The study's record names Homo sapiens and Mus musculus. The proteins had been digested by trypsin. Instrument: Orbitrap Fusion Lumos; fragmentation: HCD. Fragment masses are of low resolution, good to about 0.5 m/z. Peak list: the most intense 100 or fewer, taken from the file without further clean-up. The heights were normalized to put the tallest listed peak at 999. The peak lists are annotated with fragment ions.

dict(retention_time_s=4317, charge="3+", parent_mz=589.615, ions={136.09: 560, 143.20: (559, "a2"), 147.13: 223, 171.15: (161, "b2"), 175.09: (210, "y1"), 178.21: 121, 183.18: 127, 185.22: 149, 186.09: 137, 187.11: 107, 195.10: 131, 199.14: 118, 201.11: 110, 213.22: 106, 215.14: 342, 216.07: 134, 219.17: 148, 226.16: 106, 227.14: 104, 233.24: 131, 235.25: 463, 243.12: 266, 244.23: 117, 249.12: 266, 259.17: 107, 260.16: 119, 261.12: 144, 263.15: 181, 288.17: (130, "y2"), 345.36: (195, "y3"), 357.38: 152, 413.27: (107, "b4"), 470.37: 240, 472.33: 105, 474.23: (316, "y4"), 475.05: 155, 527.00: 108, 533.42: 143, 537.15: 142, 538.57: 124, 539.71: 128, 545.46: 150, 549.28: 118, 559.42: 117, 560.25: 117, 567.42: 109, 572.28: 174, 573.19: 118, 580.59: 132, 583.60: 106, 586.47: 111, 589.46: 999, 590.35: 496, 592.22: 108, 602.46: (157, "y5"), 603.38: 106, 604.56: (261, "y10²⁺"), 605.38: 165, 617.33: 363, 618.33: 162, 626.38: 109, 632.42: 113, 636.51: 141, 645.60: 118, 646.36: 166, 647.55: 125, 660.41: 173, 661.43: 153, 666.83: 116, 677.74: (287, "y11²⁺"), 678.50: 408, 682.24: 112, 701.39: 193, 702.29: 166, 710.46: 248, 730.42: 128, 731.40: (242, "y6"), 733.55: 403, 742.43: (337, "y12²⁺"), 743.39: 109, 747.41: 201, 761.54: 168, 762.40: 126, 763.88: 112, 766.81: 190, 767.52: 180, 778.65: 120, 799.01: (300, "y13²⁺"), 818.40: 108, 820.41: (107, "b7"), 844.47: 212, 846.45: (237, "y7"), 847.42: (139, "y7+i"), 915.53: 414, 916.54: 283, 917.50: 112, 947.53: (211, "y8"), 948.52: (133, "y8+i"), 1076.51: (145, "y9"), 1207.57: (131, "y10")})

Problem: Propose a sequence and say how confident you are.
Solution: GLLEM(+15.99)METDEKEGLR, probability 0.90; GLLEMM(+15.99)ETDEKEGLR, probability 0.05
Positional isomers that this scan does not fully resolve.

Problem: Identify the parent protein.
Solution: Liprin-beta-1 (PPFIBP1, Q86W92, Homo sapiens), residues 57 to 71; it is shared, with other genes numbering 1.